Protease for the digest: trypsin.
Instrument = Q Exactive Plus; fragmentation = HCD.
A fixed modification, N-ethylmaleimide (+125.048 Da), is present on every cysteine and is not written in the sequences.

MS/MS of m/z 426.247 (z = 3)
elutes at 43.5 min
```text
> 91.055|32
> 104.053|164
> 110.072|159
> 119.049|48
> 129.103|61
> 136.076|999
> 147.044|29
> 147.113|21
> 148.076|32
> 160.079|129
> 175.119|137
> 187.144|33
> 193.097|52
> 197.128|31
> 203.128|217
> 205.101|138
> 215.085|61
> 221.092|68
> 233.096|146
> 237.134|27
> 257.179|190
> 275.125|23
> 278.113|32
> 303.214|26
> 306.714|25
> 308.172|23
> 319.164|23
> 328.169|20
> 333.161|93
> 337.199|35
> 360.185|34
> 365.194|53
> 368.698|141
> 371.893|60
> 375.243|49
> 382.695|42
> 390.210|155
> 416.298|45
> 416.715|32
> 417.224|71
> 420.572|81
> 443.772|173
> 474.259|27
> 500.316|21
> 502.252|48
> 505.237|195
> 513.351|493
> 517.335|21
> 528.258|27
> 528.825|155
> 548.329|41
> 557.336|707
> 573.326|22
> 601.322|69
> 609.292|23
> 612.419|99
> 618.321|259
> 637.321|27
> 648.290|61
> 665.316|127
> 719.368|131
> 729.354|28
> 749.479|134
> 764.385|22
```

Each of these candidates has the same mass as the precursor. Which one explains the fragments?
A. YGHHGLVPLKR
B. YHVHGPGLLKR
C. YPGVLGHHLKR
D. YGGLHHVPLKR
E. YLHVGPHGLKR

Answer: D

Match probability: 0.99
Peak identities: 175.119: y1, 303.214: y2, 416.298: y3, 513.351: y4, 257.179: y4(2+), 612.419: y5, 306.714: y5(2+), 749.479: y6, 375.243: y6(2+), 443.772: y7(2+), 500.316: y8(2+), 528.825: y9(2+), 557.336: y10(2+), 371.893: y10(3+), 221.092: b2, 278.113: b3, 528.258: b5, 665.316: b6, 333.161: b6(2+), 764.385: b7, 382.695: b7(2+), 193.097: a2, 637.321: a6, 420.572: prec-NH3(3+), 197.128: internal VP, 237.134: internal HV, 275.125: internal HH, 308.172: internal GLH, 365.194: internal GGLH, 110.072: imm(H), 136.076: imm(Y)